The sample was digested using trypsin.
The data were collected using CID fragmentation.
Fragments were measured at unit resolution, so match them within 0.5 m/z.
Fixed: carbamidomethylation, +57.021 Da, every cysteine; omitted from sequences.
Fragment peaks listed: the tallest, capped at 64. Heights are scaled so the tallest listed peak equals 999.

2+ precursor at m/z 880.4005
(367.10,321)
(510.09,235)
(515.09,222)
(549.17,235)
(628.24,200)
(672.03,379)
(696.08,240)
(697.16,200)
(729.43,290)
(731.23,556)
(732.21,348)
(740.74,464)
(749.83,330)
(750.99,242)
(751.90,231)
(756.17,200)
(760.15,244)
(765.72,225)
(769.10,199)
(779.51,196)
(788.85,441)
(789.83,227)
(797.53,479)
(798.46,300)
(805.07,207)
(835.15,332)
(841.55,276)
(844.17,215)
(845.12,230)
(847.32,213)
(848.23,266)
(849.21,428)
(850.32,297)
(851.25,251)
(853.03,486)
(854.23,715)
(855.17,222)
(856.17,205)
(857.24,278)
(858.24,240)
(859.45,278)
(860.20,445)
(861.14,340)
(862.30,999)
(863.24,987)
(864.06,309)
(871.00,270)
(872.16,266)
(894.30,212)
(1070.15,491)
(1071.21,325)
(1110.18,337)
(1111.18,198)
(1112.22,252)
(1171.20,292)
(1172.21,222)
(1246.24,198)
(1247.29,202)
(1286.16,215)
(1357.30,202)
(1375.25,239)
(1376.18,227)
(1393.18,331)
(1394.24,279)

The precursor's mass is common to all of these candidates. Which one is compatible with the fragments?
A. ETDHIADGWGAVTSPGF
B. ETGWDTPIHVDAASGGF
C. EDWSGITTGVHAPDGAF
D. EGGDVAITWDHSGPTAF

ETGWDTPIHVDAASGGF, candidate B.

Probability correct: 99%
Peak annotations: y4 367.10; b6-H2O 672.03; b14++ 740.74; b7-H2O or b15++ 769.10; b16++ 797.53; y9 860.20; p-H2O++ 871.00; y11 1070.15; y11 isotope 1071.21; y12 1171.20; y12 isotope 1172.21; y13 1286.16; b13-H2O 1375.25; b13-H2O isotope 1376.18; b13 1393.18; b13 isotope 1394.24